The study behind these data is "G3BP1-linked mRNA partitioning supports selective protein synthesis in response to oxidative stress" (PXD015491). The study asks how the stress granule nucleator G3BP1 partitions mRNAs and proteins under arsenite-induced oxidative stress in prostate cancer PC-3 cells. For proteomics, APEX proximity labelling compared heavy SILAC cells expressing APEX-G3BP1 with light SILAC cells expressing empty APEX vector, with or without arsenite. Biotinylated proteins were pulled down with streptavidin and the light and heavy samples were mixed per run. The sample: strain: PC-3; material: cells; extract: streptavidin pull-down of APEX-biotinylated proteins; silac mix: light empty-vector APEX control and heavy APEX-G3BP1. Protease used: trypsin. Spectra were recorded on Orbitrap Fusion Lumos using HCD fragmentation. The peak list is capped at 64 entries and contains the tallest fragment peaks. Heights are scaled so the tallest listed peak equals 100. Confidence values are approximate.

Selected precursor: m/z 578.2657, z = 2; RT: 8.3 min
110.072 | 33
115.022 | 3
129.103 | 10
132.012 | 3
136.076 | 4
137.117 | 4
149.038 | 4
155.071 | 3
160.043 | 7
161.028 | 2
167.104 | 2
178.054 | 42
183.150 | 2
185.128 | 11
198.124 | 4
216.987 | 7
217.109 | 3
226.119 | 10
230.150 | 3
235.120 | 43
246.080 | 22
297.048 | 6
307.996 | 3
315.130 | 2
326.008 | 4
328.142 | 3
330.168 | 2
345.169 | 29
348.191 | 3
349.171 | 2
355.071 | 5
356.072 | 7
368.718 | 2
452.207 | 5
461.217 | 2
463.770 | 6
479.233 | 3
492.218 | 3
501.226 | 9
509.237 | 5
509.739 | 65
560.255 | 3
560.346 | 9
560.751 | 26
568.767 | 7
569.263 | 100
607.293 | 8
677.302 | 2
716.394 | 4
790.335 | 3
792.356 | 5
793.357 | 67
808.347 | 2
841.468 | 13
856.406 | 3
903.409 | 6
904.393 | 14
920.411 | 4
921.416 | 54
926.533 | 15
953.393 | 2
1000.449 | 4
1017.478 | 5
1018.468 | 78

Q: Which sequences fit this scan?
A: HPQGEQMYR(+10)
Confidence: secure

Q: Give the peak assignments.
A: [(110.072, "immonium H"), (136.076, "immonium Y"), (185.128, "y1"), (198.124, "int(PQ-CO)"), (217.109, "b2-H2O"), (226.119, "int(PQ)"), (235.120, "b2"), (315.130, "int(QGE)"), (345.169, "b3-H2O"), (348.191, "y2"), (452.207, "y7-H2O++"), (479.233, "y3"), (501.226, "y8-NH3++"), (509.739, "y8++"), (569.263, "prec-H2O++"), (607.293, "y4"), (677.302, "b6"), (790.335, "b7-H2O"), (793.357, "y6"), (808.347, "b7"), (903.409, "y7-H2O"), (904.393, "y7-NH3"), (921.416, "y7"), (953.393, "b8-H2O"), (1018.468, "y8")]